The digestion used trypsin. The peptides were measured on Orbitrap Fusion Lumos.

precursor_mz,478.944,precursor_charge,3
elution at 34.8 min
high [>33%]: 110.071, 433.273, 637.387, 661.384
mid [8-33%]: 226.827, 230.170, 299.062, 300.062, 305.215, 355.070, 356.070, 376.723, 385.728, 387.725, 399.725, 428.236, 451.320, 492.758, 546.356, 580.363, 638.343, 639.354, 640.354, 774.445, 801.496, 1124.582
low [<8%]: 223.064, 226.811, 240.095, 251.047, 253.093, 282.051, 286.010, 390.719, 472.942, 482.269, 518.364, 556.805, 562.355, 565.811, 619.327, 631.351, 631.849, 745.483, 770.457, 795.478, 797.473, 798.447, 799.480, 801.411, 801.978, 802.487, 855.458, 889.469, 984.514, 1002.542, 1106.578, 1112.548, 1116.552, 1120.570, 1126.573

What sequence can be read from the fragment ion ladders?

The neutral mass of the precursor (m/z 478.944, 3+) is 1433.810 Da.

y ladder, read from the C-terminal end, beginning with water plus a proton (19.018):
y1 451.320: +432.302 = K(+304.21)
y2 580.363: +129.043 = perhaps E
y3 637.387: +57.024 = G
y4 774.445: +137.058 = H
y5 889.469: +115.024 = D
Remaining mass between the last y ion and MH+: 545.35 = a gap that may be L/I + Q, after taking off the terminal +304.21 (this step gives no order)

b ladder from the N-terminus, baseline proton = 1.007:
b1 433.273: +432.266 = Q with the terminal +304.21
b2 546.356: +113.083 = L/I
b3 661.384: +115.028 = D
b4 798.447: +137.063 = H
b5 855.458: +57.011 = G
b6 984.514: +129.056 = perhaps E
Gap from the last b ion to MH+ - H2O: 432.29 = K(+304.21)

Together the steps give (tmtpro)-QLDHG[129.056 Da]K(tmtpro), with each open stretch written as its mass. Each L may be isoleucine.

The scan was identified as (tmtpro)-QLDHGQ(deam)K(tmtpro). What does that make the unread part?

129.056 Da is Q(deam), whose residues add up to 129.043.
Total: 1433.812 Da calculated, 1433.810 Da from the precursor.

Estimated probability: 99%
What each peak is:
451.320: y1
580.363: y2
637.387: y3
774.445: y4
387.725: y4++
889.469: y5
433.273: b1
546.356: b2
661.384: b3
798.447: b4
399.725: b4++
855.458: b5
428.236: b5++
984.514: b6
492.758: b6++
562.355: y2-H2O
390.719: b4-H2O++
518.364: a2
472.942: precursor-H2O+++
253.093: int(DH)
110.071: immonium H
305.215: whole tag